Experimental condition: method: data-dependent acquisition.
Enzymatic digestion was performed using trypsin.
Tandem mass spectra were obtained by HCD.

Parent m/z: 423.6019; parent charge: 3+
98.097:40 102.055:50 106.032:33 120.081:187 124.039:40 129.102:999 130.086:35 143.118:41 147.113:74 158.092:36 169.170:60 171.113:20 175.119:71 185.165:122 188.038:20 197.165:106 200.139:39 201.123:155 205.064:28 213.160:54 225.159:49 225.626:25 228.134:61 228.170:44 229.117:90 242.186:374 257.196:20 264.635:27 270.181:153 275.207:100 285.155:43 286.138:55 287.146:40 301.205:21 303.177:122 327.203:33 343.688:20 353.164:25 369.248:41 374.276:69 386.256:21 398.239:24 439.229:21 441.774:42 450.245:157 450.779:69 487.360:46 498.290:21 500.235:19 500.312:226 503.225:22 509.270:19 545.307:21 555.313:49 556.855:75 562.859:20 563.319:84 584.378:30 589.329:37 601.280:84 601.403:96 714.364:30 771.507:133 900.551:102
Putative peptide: (carb)-IIVEGINLVKK - 85% or something else - 15%
Modifications: carbamylation on the N-terminus | Chemical formula: C58H105N15O16 | Calculated mass: 1267.7864 Da | Mass error: -2.0 ppm | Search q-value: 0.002 | Precursor neutral mass: 1267.784 Da | Residues whose order the peaks leave open: none
Explained peaks: 129.102 = a1; 242.186 = a2; 500.312 = y9++; 201.123 = internal VE-CO; 270.181 = b2; 771.507 = y7; 185.165 = internal IV-CO; 900.551 = y8; 275.207 = y2; 601.403 = y5; 229.117 = internal VE; 556.855 = y10++; 147.113 = y1; 450.779 = y8++; 374.276 = y3; 228.134 = internal IN; 286.138 = internal VEG; 213.160 = internal IV; 102.055 = E immonium; 555.313 = b5; 487.360 = y4; 228.170 = internal VK; 285.155 = internal GIN; 441.774 = y8-H2O++; 369.248 = b3; 143.118 = internal GI-CO; 200.139 = internal IN-CO; 130.086 = y1-NH3; 327.203 = internal NLV; 584.378 = y5-NH3; 398.239 = internal GINL; 386.256 = y7++; 301.205 = y5++; 498.290 = b4; 171.113 = internal GI; 257.196 = y2-H2O